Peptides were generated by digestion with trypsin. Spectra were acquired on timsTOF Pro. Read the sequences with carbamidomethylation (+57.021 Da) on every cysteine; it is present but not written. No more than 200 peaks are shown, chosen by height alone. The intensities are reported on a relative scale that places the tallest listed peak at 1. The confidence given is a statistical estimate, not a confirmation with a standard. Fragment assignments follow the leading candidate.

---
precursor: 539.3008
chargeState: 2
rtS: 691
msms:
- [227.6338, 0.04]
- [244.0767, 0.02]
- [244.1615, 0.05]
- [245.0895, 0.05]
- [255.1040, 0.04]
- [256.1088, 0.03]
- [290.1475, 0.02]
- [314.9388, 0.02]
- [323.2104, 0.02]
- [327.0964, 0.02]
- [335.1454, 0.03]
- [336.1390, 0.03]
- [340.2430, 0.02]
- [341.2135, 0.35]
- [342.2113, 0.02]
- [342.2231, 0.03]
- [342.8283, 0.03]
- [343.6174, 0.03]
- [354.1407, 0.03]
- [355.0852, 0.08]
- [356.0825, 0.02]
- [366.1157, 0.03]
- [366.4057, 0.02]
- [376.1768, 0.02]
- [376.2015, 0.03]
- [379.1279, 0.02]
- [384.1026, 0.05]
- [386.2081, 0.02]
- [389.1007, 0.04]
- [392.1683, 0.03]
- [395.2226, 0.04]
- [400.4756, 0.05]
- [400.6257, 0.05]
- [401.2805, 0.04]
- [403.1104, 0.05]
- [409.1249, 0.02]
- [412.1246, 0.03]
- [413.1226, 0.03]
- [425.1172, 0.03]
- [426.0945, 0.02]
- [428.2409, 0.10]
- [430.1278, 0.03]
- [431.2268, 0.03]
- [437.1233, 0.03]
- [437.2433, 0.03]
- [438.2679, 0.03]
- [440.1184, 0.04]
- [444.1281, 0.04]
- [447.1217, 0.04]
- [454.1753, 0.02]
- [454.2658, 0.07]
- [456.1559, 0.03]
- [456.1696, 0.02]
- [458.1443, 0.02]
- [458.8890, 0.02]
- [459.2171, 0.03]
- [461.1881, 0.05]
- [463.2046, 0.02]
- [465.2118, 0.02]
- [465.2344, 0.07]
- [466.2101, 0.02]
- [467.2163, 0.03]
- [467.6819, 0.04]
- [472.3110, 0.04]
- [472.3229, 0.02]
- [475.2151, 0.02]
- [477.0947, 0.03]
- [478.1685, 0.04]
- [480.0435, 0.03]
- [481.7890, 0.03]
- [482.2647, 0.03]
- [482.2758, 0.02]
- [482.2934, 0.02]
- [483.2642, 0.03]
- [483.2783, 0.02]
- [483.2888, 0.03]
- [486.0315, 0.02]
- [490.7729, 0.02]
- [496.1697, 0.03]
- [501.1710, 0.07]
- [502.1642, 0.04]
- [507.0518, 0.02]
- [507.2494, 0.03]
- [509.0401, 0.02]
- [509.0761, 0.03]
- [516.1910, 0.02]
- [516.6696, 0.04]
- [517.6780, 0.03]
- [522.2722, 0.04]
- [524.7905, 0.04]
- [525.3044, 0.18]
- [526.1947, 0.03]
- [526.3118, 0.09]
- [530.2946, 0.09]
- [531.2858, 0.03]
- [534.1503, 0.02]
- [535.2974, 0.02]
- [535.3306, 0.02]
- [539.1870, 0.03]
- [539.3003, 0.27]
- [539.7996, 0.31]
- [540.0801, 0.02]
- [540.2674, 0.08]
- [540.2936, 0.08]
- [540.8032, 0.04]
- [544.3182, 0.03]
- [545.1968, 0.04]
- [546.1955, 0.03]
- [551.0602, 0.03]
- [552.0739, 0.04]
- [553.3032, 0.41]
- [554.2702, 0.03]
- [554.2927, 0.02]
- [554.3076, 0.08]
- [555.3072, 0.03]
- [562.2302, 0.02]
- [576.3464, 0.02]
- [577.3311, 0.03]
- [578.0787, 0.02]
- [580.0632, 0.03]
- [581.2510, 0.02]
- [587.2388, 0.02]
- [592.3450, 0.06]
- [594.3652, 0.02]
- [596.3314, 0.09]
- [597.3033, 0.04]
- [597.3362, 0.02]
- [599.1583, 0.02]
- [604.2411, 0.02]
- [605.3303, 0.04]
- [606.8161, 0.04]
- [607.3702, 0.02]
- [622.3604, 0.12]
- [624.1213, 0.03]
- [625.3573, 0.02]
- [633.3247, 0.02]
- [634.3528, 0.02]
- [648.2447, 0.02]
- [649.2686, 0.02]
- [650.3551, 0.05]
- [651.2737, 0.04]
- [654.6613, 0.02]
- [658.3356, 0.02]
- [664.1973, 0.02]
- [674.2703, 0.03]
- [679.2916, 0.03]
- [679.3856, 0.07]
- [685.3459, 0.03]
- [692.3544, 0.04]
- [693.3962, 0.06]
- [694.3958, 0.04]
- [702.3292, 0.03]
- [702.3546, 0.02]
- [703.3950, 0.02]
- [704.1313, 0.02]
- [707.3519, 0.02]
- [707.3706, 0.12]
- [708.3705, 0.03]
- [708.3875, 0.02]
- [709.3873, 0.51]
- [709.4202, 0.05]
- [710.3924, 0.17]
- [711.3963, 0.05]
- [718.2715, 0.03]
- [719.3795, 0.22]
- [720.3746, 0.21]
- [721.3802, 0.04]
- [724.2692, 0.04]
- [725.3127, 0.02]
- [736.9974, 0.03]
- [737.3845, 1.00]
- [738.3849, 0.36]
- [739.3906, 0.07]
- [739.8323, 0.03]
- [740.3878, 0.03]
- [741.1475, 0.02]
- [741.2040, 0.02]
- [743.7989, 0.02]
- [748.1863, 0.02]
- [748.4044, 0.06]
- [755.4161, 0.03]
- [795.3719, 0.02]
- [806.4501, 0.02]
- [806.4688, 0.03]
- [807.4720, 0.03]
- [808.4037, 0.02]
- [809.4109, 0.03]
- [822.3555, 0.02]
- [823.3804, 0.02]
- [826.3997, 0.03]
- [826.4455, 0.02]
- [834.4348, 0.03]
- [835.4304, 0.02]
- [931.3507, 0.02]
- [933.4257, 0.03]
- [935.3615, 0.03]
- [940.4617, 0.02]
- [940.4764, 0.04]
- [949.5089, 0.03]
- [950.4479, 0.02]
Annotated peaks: 244.1615 = y2+ +PK, 341.2135 = y3+ +P, 428.2409 = y4+ +S, 525.3044 = y5+ +P, 596.3314 = y6+ +A, 709.4202 = y7+ +L, 806.4688 = y8+ +P, 481.7890 = y9++ +R, 482.2647 = b4+, 553.3032 = b5+ +A, 650.3551 = b6+ +P, 737.3845 = b7+ +S, 834.4348 = b8+ +P, 395.2226 = y8-NH3++, 255.1040 = b2-NH3+, 465.2344 = b4-NH3+, 535.2974 = b5-H2O+, 633.3247 = b6-NH3+, 719.3795 = b7-H2O+, 622.3604 = a6+, 709.3873 = a7+, 530.2946 = parent-H2O++, 539.3003 = parent++, 482.2934 = y9++ isotope, 526.3118 = y5+ isotope, 539.7996 = parent++ isotope, 554.3076 = b5+ isotope, 555.3072 = b5+ 2nd isotope, 597.3362 = y6+ isotope, 710.3924 = a7+ isotope, 711.3963 = a7+ 2nd isotope, 738.3849 = b7+ isotope, 739.3906 = b7+ 2nd isotope, 740.3878 = b7+ 3rd isotope
Proposed peptide: DRPLAPSPPK, 0.99
PTMs: none
Molecular formula: C48H80N14O14
Theoretical neutral mass: 1076.5978 Da
Precursor mass error: -10.0 ppm
Matched intensity: 49%
Bond coverage: 8 of 9